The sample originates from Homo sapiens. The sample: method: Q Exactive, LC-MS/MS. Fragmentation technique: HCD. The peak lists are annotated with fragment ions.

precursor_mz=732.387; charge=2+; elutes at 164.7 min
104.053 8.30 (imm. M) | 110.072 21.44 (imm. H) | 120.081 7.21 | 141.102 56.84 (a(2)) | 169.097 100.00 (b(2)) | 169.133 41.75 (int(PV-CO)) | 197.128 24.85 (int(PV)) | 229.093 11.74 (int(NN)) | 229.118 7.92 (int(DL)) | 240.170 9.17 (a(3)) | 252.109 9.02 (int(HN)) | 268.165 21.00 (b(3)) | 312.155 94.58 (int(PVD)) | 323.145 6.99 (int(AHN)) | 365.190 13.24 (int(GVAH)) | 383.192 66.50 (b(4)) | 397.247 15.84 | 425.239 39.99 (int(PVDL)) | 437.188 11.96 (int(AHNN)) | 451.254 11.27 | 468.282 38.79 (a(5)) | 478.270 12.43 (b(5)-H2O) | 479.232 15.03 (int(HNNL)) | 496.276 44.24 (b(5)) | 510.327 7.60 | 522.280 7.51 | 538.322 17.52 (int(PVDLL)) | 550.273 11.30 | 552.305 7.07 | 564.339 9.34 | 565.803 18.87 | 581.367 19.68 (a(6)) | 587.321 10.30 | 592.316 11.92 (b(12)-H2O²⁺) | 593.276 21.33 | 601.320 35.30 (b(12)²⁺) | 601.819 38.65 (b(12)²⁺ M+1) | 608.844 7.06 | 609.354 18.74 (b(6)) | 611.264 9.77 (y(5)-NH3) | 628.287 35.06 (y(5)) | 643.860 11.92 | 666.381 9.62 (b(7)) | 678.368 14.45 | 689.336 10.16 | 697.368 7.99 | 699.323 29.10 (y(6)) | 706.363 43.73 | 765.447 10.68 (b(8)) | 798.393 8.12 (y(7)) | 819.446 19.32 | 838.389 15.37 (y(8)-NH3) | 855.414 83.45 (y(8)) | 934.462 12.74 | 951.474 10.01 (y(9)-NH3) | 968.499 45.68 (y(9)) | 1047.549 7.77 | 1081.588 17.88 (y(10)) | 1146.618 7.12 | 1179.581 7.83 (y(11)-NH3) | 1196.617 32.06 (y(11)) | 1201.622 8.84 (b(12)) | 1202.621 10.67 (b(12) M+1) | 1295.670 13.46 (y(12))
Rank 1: APVDLLGVAHNNLM - 99%
Elemental formula: C64H106N18O19S | Calculated mass: 1462.7602 Da | Explained intensity: 81% | Species: Homo sapiens | Precursor neutral mass: 1462.759 Da | Order not shown by the fragments: A1-P2, H10-N12, L13-M14